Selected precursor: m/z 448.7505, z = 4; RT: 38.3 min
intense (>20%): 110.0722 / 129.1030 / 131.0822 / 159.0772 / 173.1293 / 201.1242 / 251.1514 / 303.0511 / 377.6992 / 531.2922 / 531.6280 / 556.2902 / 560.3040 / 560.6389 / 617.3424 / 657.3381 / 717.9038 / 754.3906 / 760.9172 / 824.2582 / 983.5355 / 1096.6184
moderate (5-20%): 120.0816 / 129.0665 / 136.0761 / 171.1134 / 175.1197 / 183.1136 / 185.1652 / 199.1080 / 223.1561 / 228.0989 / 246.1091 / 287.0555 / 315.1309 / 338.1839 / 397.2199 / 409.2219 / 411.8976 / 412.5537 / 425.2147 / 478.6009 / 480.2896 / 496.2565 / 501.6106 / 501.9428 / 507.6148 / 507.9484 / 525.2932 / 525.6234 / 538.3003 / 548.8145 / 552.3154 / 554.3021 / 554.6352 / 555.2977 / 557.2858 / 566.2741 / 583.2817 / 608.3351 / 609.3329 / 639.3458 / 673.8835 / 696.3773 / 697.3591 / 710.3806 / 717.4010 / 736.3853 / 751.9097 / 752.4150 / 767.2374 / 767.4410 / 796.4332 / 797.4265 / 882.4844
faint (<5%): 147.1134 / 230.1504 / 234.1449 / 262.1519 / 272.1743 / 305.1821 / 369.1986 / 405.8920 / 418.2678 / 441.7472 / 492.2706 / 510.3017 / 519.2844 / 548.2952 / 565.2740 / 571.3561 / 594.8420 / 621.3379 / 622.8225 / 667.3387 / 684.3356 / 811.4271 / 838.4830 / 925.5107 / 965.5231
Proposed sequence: ISASSLHLTKPTFFSR (prob. 99%)
Modified residues: none
Precursor mass error: +2.8 ppm
Backbone bonds with an ion: 15 of 15
Observed mass: 1790.973 Da
Stretches of unproven order: none
Interpreted peaks:
* 754.39 = y6+
* 760.92 = y13++
* 131.08 = internal-SA-CO
* 377.70 = y6++
* 983.54 = y8+
* 657.34 = y5+
* 617.34 = y10++
* 159.08 = internal-SA
* 556.29 = y4+
* 560.64 = y15+++ iso1
* 560.30 = y15+++
* 201.12 = b2+
* 531.63 = y14+++ iso1
* 251.15 = internal-LH
* 1096.62 = y9+
* 173.13 = a2+
* 531.29 = y14+++
* 110.07 = immonium H
* 717.90 = y12++ iso1
* 717.40 = y12++
* 507.95 = y13+++ iso1
* 507.61 = y13+++
* 409.22 = y3+
* 120.08 = immonium F
* 425.21 = internal-SSLH
* 175.12 = y1+
* 882.48 = y7+
* 548.81 = y9++
* 752.42 = y13-H2O++ iso1
* 796.43 = y14++
* 751.91 = y13-H2O++
* 223.16 = internal-LH-CO
* 736.39 = y6-H2O+
* 411.90 = y10+++
* 673.88 = y11++
* 338.18 = internal-SLH
* 228.10 = internal-SAS-H2O
* 246.11 = internal-SAS
* 608.34 = y10-H2O++
* 183.11 = b2-H2O+
* 171.11 = internal-PT-CO
* 199.11 = internal-PT
* 478.60 = y12+++
* 230.15 = internal-TK
* 441.75 = y7++
* 965.52 = y8-H2O+
* 262.15 = y2+
* 492.27 = y8++

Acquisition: The sample derives from Homo sapiens. The experiment used HCD for fragmentation.